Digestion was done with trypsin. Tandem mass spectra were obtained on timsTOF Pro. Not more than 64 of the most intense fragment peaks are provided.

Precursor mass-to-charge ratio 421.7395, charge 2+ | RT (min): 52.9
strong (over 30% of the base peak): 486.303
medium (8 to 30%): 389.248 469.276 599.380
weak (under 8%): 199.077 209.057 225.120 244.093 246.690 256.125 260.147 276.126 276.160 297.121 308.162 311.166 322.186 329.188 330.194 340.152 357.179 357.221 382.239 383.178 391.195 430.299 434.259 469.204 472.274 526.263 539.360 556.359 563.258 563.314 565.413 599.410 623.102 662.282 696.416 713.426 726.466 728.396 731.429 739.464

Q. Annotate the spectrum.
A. 389.248 [y_3], 486.303 [y_4], 599.380 [y_5], 713.426 [y_6], 357.221 [y_6(2+)], 244.093 [b_2], 357.179 [b_3], 469.276 [y_4-NH3], 696.416 [y_6-NH3], 340.152 [b_3-NH3], 329.188 [a_3]

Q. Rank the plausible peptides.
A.
* ENLPITR | 90%